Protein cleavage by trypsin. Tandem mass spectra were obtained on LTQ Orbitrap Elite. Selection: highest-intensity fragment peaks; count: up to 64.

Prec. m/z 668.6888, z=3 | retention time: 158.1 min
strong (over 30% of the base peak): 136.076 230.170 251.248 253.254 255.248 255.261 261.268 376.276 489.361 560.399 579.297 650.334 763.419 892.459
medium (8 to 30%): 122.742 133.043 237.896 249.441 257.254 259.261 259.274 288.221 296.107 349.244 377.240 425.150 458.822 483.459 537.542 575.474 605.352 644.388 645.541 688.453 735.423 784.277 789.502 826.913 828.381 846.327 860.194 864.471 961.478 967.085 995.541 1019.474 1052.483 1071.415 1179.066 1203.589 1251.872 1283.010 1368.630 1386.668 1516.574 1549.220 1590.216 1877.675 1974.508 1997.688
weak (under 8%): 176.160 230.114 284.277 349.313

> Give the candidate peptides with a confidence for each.
[TMT6plex]-FSDALEC[Carbamidomethyl]YTQALK[TMT6plex] - 0.99

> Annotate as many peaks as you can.
imm C(cam) 133.043
imm Y 136.076
int. TQ 230.114
tag ion 230.170
a1 349.244
y1 376.276
b1 377.240
int. C[Carbamidomethyl]YT 425.150
y2 489.361
y3 560.399
b3 579.297
b4 650.334
y4 688.453
a5 735.423
b5 763.419
y5 789.502
a6 864.471
b6 892.459
b7 1052.483

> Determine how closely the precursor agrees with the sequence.
The calculated m/z comes out at 668.6886, for an error of +0.3 ppm.

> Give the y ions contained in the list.
y1, y2, y3, y4 and y5.